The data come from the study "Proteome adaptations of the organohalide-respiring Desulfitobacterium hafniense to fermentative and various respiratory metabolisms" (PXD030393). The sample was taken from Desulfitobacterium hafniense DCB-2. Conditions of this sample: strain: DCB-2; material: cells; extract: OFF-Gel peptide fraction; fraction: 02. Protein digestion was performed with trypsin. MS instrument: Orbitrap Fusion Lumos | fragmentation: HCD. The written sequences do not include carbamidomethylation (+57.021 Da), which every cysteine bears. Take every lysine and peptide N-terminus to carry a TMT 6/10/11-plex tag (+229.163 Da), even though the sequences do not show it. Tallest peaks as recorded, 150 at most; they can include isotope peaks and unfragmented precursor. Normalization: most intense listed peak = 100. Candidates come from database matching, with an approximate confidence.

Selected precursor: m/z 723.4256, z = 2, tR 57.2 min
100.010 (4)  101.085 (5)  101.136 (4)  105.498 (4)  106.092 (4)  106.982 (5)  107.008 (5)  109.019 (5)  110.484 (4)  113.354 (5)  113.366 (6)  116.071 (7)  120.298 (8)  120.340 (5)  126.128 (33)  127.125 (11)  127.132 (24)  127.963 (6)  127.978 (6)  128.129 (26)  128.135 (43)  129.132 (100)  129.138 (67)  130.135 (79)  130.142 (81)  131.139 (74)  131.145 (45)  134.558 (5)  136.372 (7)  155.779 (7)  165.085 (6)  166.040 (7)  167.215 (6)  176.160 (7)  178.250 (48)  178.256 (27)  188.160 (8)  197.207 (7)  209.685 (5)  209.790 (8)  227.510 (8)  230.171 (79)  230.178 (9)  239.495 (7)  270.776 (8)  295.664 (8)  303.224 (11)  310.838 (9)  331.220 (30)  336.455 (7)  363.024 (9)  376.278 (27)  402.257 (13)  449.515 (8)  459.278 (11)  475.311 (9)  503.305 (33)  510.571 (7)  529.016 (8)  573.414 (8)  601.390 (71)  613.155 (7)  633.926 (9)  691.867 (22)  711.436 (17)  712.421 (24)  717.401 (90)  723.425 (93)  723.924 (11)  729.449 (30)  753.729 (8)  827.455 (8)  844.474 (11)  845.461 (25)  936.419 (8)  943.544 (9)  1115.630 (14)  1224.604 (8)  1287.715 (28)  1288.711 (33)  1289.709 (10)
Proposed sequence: TATVDQPQK
Confidence: 0.99
Modifications: only the fixed ones; Elemental formula: C57[13C]8H110N14[15N]2O20; Precursor mass error: +5.2 ppm; Source protein: Phosphoribosylformylglycinamidine synthase (Dhaf_1471, B8FNZ8); Residues: 994-1002; Precursor neutral mass: 1444.837 Da; Order not shown by the fragments: P7-Q8
Fragment matches:
376.278 y1
601.390 y3
729.449 y4
844.474 y5
943.544 y6
1115.630 y8
331.220 b1
402.257 b2
503.305 b3
717.401 b5
845.461 b6
711.436 y4-H2O
712.421 y4-NH3
827.455 b6-H2O
303.224 a1
475.311 a3
723.425 prec++
230.171 intact tag
126.128 tag reporter
127.125 tag reporter
127.132 tag reporter
128.129 tag reporter
128.135 tag reporter
129.132 tag reporter
129.138 tag reporter
130.135 tag reporter
130.142 tag reporter
131.139 tag reporter
131.145 tag reporter
723.924 prec++ M+1